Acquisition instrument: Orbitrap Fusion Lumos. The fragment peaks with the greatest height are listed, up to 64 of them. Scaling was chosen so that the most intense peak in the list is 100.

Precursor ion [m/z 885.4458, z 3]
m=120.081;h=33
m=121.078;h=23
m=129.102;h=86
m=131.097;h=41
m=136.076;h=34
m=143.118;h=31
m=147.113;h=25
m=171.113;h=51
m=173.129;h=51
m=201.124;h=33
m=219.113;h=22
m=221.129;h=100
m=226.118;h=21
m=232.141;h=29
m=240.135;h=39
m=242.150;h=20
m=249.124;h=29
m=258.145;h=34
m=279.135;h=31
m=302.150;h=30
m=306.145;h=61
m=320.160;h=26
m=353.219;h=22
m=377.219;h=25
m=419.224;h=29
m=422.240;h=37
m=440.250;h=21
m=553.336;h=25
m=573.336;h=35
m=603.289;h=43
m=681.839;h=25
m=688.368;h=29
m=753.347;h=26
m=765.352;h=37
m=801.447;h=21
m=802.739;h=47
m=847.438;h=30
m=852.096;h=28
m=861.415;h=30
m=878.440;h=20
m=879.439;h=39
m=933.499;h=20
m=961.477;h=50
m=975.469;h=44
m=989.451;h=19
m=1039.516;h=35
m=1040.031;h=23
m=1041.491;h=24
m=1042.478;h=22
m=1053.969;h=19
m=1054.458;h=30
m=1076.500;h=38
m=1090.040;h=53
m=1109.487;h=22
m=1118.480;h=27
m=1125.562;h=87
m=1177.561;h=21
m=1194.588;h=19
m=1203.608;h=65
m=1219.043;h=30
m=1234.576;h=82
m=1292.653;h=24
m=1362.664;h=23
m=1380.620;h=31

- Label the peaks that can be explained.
  232.141 [y2] | 573.336 [y5] | 688.368 [y6] | 801.447 [y7] | 961.477 [y8] | 1076.500 [y9] | 1177.561 [y10] | 1234.576 [y11] | 1362.664 [y12] | 681.839 [y12 2+] | 861.415 [y15 2+] | 975.469 [y17 2+] | 1039.516 [y18 2+] | 1090.040 [y19 2+] | 1125.562 [y20 2+] | 1203.608 [y22 2+] | 802.739 [y22 3+] | 249.124 [b2] | 306.145 [b3] | 933.499 [b9] | 1292.653 [b12] | 847.438 [b16 2+] | 1041.491 [b19 2+] | 1194.588 [y22-H2O 2+] | 221.129 [a2] | 879.439 [precursor-H2O 3+] | 143.118 [int VA-CO] | 171.113 [int VA] | 120.081 [immonium F] | 1040.031 [y18 2+ iso1]

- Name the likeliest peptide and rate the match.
  TFGVATKLDIMDKGTDC[Carbamidomethyl]LDVLEGR
How sure: firm